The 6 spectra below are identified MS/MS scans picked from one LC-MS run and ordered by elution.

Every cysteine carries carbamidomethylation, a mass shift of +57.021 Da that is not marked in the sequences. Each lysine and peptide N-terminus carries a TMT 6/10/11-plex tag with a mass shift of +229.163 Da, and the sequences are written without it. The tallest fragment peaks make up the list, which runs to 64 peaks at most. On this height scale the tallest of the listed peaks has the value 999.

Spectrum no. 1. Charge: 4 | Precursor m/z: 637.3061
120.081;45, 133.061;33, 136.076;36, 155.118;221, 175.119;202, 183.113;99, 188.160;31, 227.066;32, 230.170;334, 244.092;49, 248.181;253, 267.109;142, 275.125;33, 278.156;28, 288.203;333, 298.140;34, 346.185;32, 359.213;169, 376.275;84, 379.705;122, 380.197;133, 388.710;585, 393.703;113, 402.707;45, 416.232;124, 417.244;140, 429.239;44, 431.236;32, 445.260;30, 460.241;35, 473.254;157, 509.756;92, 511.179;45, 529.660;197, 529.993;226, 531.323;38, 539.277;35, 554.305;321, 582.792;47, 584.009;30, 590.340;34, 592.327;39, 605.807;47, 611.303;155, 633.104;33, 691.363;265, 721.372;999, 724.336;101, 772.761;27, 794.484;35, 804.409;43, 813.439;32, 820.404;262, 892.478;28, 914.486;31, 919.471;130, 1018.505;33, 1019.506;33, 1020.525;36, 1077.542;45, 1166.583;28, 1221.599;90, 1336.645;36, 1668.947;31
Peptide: ENFM(ox)TVDQDGSGTVEHHELR, probability 90%
Modifications: oxidation on M4
Formula: C103[13C]4H165N30[15N]O39S
Theoretical neutral mass: 2545.1706 Da
Precursor mass error: +9.7 ppm
Bond coverage: 13 of 19
Protein match: Grancalcin (GCA, P28676)
Labelled peaks:
120.081;45 <Imm-F>, 133.061;33 <?>, 136.076;36 <?>, 155.118;221 <?>, 175.119;202 <y1>, 183.113;99 <?>, 188.160;31 <?>, 227.066;32 <?>, 230.170;334 <intact tag>, 244.092;49 <?>, 248.181;253 <?>, 267.109;142 <?>, 275.125;33 <?>, 278.156;28 <?>, 288.203;333 <y2>, 298.140;34 <?>, 346.185;32 <y5++>, 359.213;169 <b1>, 376.275;84 <?>, 379.705;122 <?>, 380.197;133 <?>, 388.710;585 <?>, 393.703;113 <?>, 402.707;45 <?>, 416.232;124 <?>, 417.244;140 <y3>, 429.239;44 <?>, 431.236;32 <?>, 445.260;30 <a2>, 460.241;35 <y7++>, 473.254;157 <b2>, 509.756;92 <?>, 511.179;45 <?>, 529.660;197 <?>, 529.993;226 <?>, 531.323;38 <?>, 539.277;35 <y9++>, 554.305;321 <y4>, 582.792;47 <y10++>, 584.009;30 <?>, 590.340;34 <?>, 592.327;39 <a3>, 605.807;47 <?>, 611.303;155 <y11++>, 633.104;33 <?>, 691.363;265 <y5>, 721.372;999 <?>, 724.336;101 <y13-NH3++>, 772.761;27 <?>, 794.484;35 <?>, 804.409;43 <b5-CH4SO>, 813.439;32 <?>, 820.404;262 <y6>, 892.478;28 <?>, 914.486;31 <?>, 919.471;130 <y7>, 1018.505;33 <b7-CH4SO>, 1019.506;33 <b7-CH4SO 13C>, 1020.525;36 <y8>, 1077.542;45 <y9>, 1166.583;28 <?>, 1221.599;90 <y11>, 1336.645;36 <?>, 1668.947;31 <?>

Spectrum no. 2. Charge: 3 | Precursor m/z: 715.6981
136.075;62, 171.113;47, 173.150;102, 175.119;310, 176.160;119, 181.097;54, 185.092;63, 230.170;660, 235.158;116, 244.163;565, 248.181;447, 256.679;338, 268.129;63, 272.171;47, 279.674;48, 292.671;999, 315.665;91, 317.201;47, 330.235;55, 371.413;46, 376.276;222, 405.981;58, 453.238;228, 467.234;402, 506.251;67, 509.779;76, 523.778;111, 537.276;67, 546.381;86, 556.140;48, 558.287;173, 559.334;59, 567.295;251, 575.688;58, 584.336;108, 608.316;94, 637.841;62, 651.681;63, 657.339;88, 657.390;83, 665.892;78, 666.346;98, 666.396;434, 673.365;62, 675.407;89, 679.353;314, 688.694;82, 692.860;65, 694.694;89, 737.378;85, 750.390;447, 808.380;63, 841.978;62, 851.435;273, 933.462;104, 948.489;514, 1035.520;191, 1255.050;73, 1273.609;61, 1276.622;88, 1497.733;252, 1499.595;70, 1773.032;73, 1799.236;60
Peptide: M(ox)RNGYELSPTAAANFTR selected as M+1, probability 95%
Modifications: oxidation on M1
Formula: C89[13C]4H147N26[15N]O29S
Theoretical neutral mass: 2143.0683 Da
Bond coverage: 9 of 16
Protein match: Proteasome subunit beta type-2 (PSMB2, P49721)
Labelled peaks:
136.075;62 <Imm-Y>, 171.113;47 <?>, 173.150;102 <?>, 175.119;310 <y1>, 176.160;119 <?>, 181.097;54 <?>, 185.092;63 <?>, 230.170;660 <intact tag>, 235.158;116 <?>, 244.163;565 <?>, 248.181;447 <?>, 256.679;338 <?>, 268.129;63 <?>, 272.171;47 <?>, 279.674;48 <?>, 292.671;999 <?>, 315.665;91 <b3-NH3++>, 317.201;47 <?>, 330.235;55 <?>, 371.413;46 <?>, 376.276;222 <?>, 405.981;58 <?>, 453.238;228 <?>, 467.234;402 <?>, 506.251;67 <?>, 509.779;76 <?>, 523.778;111 <?>, 537.276;67 <y4>, 546.381;86 <?>, 556.140;48 <?>, 558.287;173 <?>, 559.334;59 <?>, 567.295;251 <?>, 575.688;58 <?>, 584.336;108 <?>, 608.316;94 <y5>, 637.841;62 <?>, 651.681;63 <?>, 657.339;88 <?>, 657.390;83 <?>, 665.892;78 <?>, 666.346;98 <?>, 666.396;434 <?>, 673.365;62 <?>, 675.407;89 <?>, 679.353;314 <y6>, 688.694;82 <?>, 692.860;65 <?>, 694.694;89 <?>, 737.378;85 <?>, 750.390;447 <y7>, 808.380;63 <?>, 841.978;62 <?>, 851.435;273 <y8>, 933.462;104 <?>, 948.489;514 <y9>, 1035.520;191 <y10>, 1255.050;73 <?>, 1273.609;61 <?>, 1276.622;88 <b9-NH3>, 1497.733;252 <y14>, 1499.595;70 <?>, 1773.032;73 <?>, 1799.236;60 <?>

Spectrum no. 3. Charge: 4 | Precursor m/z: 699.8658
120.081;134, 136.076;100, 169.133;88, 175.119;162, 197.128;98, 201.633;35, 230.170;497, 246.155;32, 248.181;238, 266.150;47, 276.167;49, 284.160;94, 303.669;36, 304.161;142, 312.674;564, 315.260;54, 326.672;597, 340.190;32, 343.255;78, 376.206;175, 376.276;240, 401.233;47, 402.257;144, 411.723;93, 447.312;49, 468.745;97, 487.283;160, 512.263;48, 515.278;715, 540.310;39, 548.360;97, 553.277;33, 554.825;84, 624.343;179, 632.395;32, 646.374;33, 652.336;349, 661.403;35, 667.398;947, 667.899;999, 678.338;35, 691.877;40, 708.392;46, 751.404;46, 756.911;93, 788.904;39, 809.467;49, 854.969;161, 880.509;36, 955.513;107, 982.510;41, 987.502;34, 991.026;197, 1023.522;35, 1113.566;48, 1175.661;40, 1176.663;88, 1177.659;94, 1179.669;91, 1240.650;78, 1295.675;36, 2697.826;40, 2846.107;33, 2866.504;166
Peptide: NGNHVANSPVSIM(ox)VVQSEIGDARR selected as M+1, probability 85%; alternatively anything else, probability 15%
Modifications: oxidation on M13
Formula: C113[13C]4H196N37[15N]O39S
Theoretical neutral mass: 2794.4347 Da
Bond coverage: 10 of 23
Protein match: Filamin-B (FLNB, O75369)
Labelled peaks:
120.081;134 <?>, 136.076;100 <?>, 169.133;88 <?>, 175.119;162 <y1>, 197.128;98 <?>, 201.633;35 <y3++>, 230.170;497 <intact tag>, 246.155;32 <?>, 248.181;238 <?>, 266.150;47 <internal-SPV-H2O>, 276.167;49 <?>, 284.160;94 <internal-SPV>, 303.669;36 <?>, 304.161;142 <?>, 312.674;564 <?>, 315.260;54 <?>, 326.672;597 <b4++>, 340.190;32 <?>, 343.255;78 <?>, 376.206;175 <b5++>, 376.276;240 <?>, 401.233;47 <b2>, 402.257;144 <y3>, 411.723;93 <b6++>, 447.312;49 <?>, 468.745;97 <b7++>, 487.283;160 <a3>, 512.263;48 <b8++>, 515.278;715 <b3>, 540.310;39 <?>, 548.360;97 <?>, 553.277;33 <?>, 554.825;84 <?>, 624.343;179 <a4>, 632.395;32 <?>, 646.374;33 <?>, 652.336;349 <b4>, 661.403;35 <?>, 667.398;947 <?>, 667.899;999 <?>, 678.338;35 <?>, 691.877;40 <?>, 708.392;46 <?>, 751.404;46 <b5>, 756.911;93 <y14-CH4SO++>, 788.904;39 <y14++>, 809.467;49 <?>, 854.969;161 <?>, 880.509;36 <?>, 955.513;107 <y18-CH4SO++>, 982.510;41 <?>, 987.502;34 <y18++>, 991.026;197 <?>, 1023.522;35 <b8>, 1113.566;48 <y10-NH3>, 1175.661;40 <?>, 1176.663;88 <?>, 1177.659;94 <?>, 1179.669;91 <?>, 1240.650;78 <?>, 1295.675;36 <?>, 2697.826;40 <?>, 2846.107;33 <?>, 2866.504;166 <?>

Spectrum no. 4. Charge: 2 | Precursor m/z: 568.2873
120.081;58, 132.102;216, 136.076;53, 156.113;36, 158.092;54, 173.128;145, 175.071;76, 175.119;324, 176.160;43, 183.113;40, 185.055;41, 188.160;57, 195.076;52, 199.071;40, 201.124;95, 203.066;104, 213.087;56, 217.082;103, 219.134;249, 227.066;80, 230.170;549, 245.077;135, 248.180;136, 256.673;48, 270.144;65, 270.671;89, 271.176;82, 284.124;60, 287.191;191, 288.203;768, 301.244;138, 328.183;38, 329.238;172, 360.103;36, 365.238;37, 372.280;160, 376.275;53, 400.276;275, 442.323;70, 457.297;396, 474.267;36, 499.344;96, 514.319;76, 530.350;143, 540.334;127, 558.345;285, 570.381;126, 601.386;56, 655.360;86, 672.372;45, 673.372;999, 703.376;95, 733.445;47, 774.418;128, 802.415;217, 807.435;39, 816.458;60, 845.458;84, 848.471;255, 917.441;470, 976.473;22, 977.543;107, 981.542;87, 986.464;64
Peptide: GLGTDEDSL, probability 99%
Modifications: only the fixed ones
Formula: C44[13C]4H79N10[15N]O20
Theoretical neutral mass: 1134.5607 Da
Precursor mass error: -0.6 ppm
Bond coverage: 8 of 8
Labelled peaks:
120.081;58 <?>, 132.102;216 <y1>, 136.076;53 <?>, 156.113;36 <?>, 158.092;54 <?>, 173.128;145 <?>, 175.071;76 <internal-DS-CO>, 175.119;324 <?>, 176.160;43 <?>, 183.113;40 <?>, 185.055;41 <internal-DS-H2O>, 188.160;57 <?>, 195.076;52 <?>, 199.071;40 <internal-TD-H2O>, 201.124;95 <y2-H2O>, 203.066;104 <internal-DS>, 213.087;56 <?>, 217.082;103 <internal-TD>, 219.134;249 <y2>, 227.066;80 <internal-DE-H2O>, 230.170;549 <intact tag>, 245.077;135 <internal-DE>, 248.180;136 <?>, 256.673;48 <?>, 270.144;65 <?>, 270.671;89 <?>, 271.176;82 <?>, 284.124;60 <?>, 287.191;191 <b1>, 288.203;768 <?>, 301.244;138 <?>, 328.183;38 <?>, 329.238;172 <?>, 360.103;36 <internal-DED>, 365.238;37 <?>, 372.280;160 <a2>, 376.275;53 <?>, 400.276;275 <b2>, 442.323;70 <?>, 457.297;396 <b3>, 474.267;36 <?>, 499.344;96 <?>, 514.319;76 <?>, 530.350;143 <a4>, 540.334;127 <b4-H2O>, 558.345;285 <b4>, 570.381;126 <?>, 601.386;56 <?>, 655.360;86 <b5-H2O>, 672.372;45 <?>, 673.372;999 <b5>, 703.376;95 <?>, 733.445;47 <?>, 774.418;128 <a6>, 802.415;217 <b6>, 807.435;39 <?>, 816.458;60 <?>, 845.458;84 <?>, 848.471;255 <?>, 917.441;470 <b7>, 976.473;22 <?>, 977.543;107 <?>, 981.542;87 <?>, 986.464;64 <b8-H2O>

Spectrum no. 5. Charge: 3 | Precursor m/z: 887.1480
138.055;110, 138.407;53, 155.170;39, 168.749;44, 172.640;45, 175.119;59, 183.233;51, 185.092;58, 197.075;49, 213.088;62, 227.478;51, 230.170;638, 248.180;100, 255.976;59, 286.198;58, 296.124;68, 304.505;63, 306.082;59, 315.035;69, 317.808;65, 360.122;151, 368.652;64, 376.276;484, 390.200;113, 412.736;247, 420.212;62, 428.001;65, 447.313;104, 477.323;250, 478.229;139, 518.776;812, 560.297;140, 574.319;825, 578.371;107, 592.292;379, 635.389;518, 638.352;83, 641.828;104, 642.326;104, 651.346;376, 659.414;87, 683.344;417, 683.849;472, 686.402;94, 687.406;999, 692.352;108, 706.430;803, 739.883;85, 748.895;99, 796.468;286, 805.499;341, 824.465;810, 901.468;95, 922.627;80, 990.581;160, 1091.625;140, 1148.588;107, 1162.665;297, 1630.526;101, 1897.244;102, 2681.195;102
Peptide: CLAIHPDM(ox)VTIATGQVAGTTK selected as M+1, probability 99%
Modifications: oxidation on M8
Formula: C109[13C]8H198N28[15N]2O35S2
Theoretical neutral mass: 2657.4286 Da
Bond coverage: 17 of 20
Protein match: Echinoderm microtubule-associated protein-like 2 (EML2, O95834)
Labelled peaks:
138.055;110 <?>, 138.407;53 <?>, 155.170;39 <?>, 168.749;44 <?>, 172.640;45 <?>, 175.119;59 <?>, 183.233;51 <?>, 185.092;58 <internal-PD-CO>, 197.075;49 <?>, 213.088;62 <internal-PD>, 227.478;51 <?>, 230.170;638 <intact tag>, 248.180;100 <?>, 255.976;59 <?>, 286.198;58 <?>, 296.124;68 <?>, 304.505;63 <?>, 306.082;59 <?>, 315.035;69 <?>, 317.808;65 <?>, 360.122;151 <internal-PDM(ox)>, 368.652;64 <?>, 376.276;484 <y1>, 390.200;113 <b1>, 412.736;247 <b5++>, 420.212;62 <?>, 428.001;65 <?>, 447.313;104 <?>, 477.323;250 <y2>, 478.229;139 <?>, 518.776;812 <b7++>, 560.297;140 <?>, 574.319;825 <b3>, 578.371;107 <y3>, 592.292;379 <b8++>, 635.389;518 <y4>, 638.352;83 <?>, 641.828;104 <b9++>, 642.326;104 <b9++ 13C>, 651.346;376 <?>, 659.414;87 <a4>, 683.344;417 <b10-H2O++>, 683.849;472 <b10-H2O++ 13C>, 686.402;94 <?>, 687.406;999 <b4>, 692.352;108 <b10++>, 706.430;803 <y5>, 739.883;85 <b11-H2O++>, 748.895;99 <b11++>, 796.468;286 <a5>, 805.499;341 <y6>, 824.465;810 <b5>, 901.468;95 <?>, 922.627;80 <?>, 990.581;160 <y8>, 1091.625;140 <y9>, 1148.588;107 <?>, 1162.665;297 <y10>, 1630.526;101 <?>, 1897.244;102 <?>, 2681.195;102 <?>

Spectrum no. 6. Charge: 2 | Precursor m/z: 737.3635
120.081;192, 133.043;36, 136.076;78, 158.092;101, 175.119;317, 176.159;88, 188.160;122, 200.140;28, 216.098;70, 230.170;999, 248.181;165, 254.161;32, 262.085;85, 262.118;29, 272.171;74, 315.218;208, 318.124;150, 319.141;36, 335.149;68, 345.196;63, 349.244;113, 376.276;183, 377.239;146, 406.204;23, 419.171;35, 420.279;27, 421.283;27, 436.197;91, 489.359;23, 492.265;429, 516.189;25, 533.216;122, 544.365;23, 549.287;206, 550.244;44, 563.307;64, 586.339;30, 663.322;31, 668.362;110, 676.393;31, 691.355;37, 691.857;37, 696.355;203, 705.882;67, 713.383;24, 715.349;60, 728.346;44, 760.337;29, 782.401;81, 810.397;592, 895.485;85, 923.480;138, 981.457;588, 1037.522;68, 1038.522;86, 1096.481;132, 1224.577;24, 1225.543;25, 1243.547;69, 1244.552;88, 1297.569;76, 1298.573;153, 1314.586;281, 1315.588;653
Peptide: FDGFNINTCR selected as M+1, probability 99%
Modifications: only the fixed ones
Formula: C61[13C]4H98N17[15N]O19S
Theoretical neutral mass: 1471.7081 Da
Bond coverage: 9 of 9
Protein match: Calpain-8 (CAPN8, A6NHC0)
Labelled peaks:
120.081;192 <Imm-F>, 133.043;36 <Imm-C(cam)>, 136.076;78 <?>, 158.092;101 <y1-NH3>, 175.119;317 <y1>, 176.159;88 <?>, 188.160;122 <?>, 200.140;28 <?>, 216.098;70 <internal-NT>, 230.170;999 <intact tag>, 248.181;165 <?>, 254.161;32 <?>, 262.085;85 <internal-TC>, 262.118;29 <internal-FN>, 272.171;74 <?>, 315.218;208 <?>, 318.124;150 <y2-NH3>, 319.141;36 <internal-GFN>, 335.149;68 <y2>, 345.196;63 <?>, 349.244;113 <a1>, 376.276;183 <?>, 377.239;146 <b1>, 406.204;23 <?>, 419.171;35 <y3-NH3>, 420.279;27 <?>, 421.283;27 <?>, 436.197;91 <y3>, 489.359;23 <?>, 492.265;429 <b2>, 516.189;25 <?>, 533.216;122 <y4-NH3>, 544.365;23 <?>, 549.287;206 <b3>, 550.244;44 <y4>, 563.307;64 <?>, 586.339;30 <?>, 663.322;31 <y5>, 668.362;110 <a4>, 676.393;31 <?>, 691.355;37 <?>, 691.857;37 <?>, 696.355;203 <b4>, 705.882;67 <?>, 713.383;24 <?>, 715.349;60 <?>, 728.346;44 <parent-NH3++>, 760.337;29 <y6-NH3>, 782.401;81 <a5>, 810.397;592 <b5>, 895.485;85 <a6>, 923.480;138 <b6>, 981.457;588 <y8>, 1037.522;68 <b7>, 1038.522;86 <b7 13C>, 1096.481;132 <y9>, 1224.577;24 <?>, 1225.543;25 <?>, 1243.547;69 <?>, 1244.552;88 <?>, 1297.569;76 <?>, 1298.573;153 <?>, 1314.586;281 <?>, 1315.588;653 <?>

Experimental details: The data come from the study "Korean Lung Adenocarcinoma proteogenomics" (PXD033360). The sample derives from Homo sapiens. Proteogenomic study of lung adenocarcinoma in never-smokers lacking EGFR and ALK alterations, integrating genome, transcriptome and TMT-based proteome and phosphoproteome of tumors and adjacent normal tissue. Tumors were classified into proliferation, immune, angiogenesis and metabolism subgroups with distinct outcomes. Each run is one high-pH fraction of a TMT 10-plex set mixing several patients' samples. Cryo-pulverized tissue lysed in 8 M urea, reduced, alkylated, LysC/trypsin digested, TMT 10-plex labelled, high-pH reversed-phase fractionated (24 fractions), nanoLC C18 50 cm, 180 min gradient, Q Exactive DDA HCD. Conditions of this sample: material: lung tissue; clinical group: never-smoker lung adenocarcinoma without EGFR or ALK alteration; extract: tryptic peptides, high-pH reversed-phase fraction, global proteome; fraction: 8. The proteins underwent trypsin digestion. Tandem mass spectra were obtained on Q Exactive by means of HCD fragmentation.